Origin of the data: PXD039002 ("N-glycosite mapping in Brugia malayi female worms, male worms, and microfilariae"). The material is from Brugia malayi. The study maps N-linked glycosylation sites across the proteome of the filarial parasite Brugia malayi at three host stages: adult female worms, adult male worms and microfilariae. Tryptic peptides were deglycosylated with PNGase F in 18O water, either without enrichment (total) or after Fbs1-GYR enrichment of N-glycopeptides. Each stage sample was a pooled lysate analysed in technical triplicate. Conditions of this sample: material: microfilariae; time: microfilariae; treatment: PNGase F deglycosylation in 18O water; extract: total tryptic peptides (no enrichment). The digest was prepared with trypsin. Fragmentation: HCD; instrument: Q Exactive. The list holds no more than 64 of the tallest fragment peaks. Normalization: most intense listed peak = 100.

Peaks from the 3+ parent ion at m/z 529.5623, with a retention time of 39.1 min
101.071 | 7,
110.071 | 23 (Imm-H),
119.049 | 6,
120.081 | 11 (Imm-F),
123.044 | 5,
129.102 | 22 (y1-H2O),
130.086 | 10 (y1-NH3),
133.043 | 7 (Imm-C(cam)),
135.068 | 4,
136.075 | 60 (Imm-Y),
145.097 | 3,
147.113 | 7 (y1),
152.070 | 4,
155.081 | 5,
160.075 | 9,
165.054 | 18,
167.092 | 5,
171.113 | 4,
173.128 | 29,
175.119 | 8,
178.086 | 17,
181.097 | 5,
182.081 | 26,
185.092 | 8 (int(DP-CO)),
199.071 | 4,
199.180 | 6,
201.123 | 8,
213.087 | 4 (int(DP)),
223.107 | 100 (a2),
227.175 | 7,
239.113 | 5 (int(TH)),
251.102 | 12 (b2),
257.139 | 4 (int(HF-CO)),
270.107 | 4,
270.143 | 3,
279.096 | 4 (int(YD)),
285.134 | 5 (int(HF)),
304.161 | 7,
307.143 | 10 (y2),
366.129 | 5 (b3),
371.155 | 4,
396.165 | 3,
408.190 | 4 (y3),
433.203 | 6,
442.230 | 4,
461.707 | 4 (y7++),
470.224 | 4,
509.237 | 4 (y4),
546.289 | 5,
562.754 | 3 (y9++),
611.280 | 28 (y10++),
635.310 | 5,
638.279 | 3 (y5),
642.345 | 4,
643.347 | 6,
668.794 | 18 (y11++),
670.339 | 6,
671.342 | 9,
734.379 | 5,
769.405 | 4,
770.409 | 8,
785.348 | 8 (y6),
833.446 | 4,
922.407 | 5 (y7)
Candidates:
* SYDPTTHFETTC(cam)K (99%)
PTMs: carbamidomethylation on C12; Elemental formula: C68H99N17O25S; Precursor mass error: -4.3 ppm; Explained intensity: 58%; Protein match: Rab GDP dissociation inhibitor (bma-gdi-1, A0A0H5S9N2); Residues: 404-416; Organism: Brugia malayi; Order not shown by the fragments: S1-Y2